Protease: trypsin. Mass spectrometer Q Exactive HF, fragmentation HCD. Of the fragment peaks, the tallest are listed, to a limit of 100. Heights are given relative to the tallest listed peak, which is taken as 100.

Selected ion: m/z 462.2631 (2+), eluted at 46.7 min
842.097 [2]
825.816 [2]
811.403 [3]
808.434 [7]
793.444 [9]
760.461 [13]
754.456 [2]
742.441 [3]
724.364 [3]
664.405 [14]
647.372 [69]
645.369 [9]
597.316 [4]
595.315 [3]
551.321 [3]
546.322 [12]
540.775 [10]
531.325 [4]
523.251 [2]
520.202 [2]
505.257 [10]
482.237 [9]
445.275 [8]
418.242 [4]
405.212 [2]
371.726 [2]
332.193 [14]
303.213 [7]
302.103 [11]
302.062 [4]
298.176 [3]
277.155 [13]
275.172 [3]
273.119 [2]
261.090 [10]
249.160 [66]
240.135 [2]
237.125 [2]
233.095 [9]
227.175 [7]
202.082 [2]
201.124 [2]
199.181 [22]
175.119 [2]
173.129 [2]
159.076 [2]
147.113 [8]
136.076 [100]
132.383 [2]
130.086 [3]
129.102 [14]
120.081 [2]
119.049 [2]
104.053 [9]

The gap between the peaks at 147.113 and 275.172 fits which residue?
Subtraction gives 128.059, which matches the residue mass of glutamine (Q) (128.059).

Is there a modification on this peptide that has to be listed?
No reportable modification.

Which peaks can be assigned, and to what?
129.102 (y1-H2O), 130.086 (y1-NH3), 136.076 (immonium Y), 147.113 (y1), 249.160 (a2), 275.172 (y2), 277.155 (b2), 332.193 (y3), 371.726 (y7-H2O(2+)), 445.275 (y4), 546.322 (y5), 647.372 (y6), 742.441 (y7-H2O), 760.461 (y7)

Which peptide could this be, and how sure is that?
YLTTLGQK
Est. probability: 0.99
Also possible: none in contention

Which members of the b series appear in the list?
b2.